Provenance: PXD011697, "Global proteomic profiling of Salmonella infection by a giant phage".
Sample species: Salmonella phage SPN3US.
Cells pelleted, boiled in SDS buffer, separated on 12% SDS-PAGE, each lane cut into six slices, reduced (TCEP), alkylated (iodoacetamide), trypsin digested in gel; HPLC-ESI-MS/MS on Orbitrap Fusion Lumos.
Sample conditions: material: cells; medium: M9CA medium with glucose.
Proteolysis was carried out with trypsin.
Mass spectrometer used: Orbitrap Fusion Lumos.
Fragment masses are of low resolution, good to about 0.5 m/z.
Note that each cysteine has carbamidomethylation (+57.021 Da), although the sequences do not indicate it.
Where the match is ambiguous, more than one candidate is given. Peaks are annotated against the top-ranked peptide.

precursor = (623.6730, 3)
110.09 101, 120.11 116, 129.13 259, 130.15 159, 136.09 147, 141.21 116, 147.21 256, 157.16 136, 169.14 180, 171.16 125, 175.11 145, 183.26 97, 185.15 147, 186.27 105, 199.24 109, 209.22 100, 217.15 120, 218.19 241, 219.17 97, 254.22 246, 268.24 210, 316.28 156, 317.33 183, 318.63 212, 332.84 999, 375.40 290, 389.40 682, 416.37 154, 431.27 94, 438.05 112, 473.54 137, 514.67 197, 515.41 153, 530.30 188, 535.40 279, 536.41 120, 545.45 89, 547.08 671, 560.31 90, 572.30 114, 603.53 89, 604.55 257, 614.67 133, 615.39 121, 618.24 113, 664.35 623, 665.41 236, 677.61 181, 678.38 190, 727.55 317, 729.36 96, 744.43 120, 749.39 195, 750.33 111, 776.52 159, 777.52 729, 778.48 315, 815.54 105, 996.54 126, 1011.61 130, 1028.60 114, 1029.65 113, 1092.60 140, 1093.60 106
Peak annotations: y1 at 147.21, y2 at 218.19, y3 at 317.33, y4 at 416.37, y5 at 515.41, y11++ at 603.53, b4 at 535.40, b4++ at 268.24, b5 at 664.35, b5++ at 332.84, b7++ at 438.05, b8++ at 473.54, b10++ at 604.55, b12++ at 727.55, y1-H2O at 129.13, b6++ or y7++ at 389.40, y10++ or b9++ at 547.08, y7 or b6 at 777.52, y10 or b9 at 1092.60, imm(H) at 110.09, imm(F) at 120.11, b4 M+1 at 536.41, b5 M+1 at 665.41
Possible sequences:
1. LRQHELPAM[Oxidation]DFVVVAK (confidence 0.99)
Mods: oxidation on M9
Formula: C84H137N23O23S
Theoretical neutral mass: 1867.9978 Da
Matched intensity: 55%
Bonds covered: 10 of 15
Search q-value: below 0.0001
Precursor neutral mass: 1867.997 Da